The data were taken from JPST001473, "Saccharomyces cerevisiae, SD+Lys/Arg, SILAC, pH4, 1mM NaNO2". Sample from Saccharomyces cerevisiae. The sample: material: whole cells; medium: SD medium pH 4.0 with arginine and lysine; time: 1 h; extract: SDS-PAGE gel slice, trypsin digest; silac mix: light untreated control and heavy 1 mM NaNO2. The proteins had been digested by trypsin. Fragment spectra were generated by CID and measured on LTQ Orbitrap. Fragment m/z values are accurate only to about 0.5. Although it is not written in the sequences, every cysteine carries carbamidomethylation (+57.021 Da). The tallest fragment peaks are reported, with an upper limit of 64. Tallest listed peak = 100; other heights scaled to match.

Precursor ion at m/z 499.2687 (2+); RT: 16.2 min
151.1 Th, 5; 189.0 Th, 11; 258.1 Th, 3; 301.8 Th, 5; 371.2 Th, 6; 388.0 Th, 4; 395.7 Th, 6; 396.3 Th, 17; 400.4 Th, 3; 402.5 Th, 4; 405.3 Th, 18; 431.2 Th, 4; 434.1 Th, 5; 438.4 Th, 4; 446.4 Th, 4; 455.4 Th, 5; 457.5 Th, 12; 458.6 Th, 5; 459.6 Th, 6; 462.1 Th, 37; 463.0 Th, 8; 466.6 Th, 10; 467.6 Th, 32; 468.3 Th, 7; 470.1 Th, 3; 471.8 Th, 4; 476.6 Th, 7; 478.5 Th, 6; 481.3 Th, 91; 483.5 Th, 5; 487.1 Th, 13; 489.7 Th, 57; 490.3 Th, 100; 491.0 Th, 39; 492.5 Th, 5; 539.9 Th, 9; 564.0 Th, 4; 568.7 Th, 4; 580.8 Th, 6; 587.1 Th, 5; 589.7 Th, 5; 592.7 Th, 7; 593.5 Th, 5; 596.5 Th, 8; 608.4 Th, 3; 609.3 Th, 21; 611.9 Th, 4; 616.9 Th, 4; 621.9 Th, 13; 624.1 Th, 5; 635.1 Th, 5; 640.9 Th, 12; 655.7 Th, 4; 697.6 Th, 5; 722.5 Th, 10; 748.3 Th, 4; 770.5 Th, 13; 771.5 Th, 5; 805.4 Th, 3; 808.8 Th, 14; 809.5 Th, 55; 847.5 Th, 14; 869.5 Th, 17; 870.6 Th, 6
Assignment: STSIQCAVK[Label:2H(4)], probability 0.99
Explained intensity: 43%
Organism: Saccharomyces cerevisiae
Measured neutral mass: 996.523 Da
Marked peaks: {"p-18^2": 490.3, "y4": 481.3, "y7": 809.5, "y5": 609.3, "y7^2": 405.3, "y7-18^2": 396.3, "b8": 847.5, "b2": 189.0, "y6": 722.5, "b4-18": 371.2, "y1": 151.1, "b7": 748.3, "b3-18": 258.1}